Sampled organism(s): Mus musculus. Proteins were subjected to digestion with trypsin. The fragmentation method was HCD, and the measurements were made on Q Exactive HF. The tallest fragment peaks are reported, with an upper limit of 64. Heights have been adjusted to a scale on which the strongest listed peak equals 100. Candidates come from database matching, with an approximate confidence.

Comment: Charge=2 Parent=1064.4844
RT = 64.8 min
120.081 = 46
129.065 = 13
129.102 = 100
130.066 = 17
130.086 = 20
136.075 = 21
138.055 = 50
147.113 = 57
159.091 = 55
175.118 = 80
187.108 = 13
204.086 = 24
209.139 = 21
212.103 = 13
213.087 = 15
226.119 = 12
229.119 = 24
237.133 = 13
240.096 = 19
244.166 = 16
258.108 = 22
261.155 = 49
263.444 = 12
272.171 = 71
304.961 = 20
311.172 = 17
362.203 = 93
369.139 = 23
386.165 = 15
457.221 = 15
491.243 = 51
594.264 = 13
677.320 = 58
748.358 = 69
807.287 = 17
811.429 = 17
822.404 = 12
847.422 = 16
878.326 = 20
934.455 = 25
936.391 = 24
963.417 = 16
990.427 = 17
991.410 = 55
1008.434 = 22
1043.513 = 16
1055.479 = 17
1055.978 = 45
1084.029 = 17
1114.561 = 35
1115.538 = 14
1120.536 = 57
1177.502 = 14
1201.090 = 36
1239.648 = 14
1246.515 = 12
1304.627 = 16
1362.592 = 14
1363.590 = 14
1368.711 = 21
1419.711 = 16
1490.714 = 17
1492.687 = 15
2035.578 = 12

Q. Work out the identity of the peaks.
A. 147.113 = y1 +K, 261.155 = y2 +N, 362.203 = y3 +T, 491.243 = y4 +E, 677.320 = y5 +W, 748.358 = y6 +A, 847.422 = y7 +V, 934.455 = y8 +S, 1120.536 = y9 +W, 258.108 = b2 +QE, 386.165 = b3 +Q, 594.264 = b5 +AH, 1008.434 = b9, 129.102 = y1-H2O, 130.086 = y1-NH3, 240.096 = b2-H2O, 369.139 = b3-NH3, 807.287 = b7-NH3, 878.326 = b8-NH3, 990.427 = b9-H2O, 991.410 = b9-NH3, 1177.502 = b10-NH3, 1362.592 = b12-H2O, 1363.590 = b12-NH3, 1055.479 = precursor-H2O^2+, 1055.978 = precursor-NH3^2+, 187.108 = int SV, 159.091 = immonium W

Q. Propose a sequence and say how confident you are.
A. QEQAHDDAIWSVAWETNK
Conf.: 99%

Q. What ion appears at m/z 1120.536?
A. That's y9 at m/z 1120.536, in other words the last 9 residues (WSVAWETNK), charge 1+.

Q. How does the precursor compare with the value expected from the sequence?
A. Theoretical m/z 1064.4901; mass error -5.4 ppm.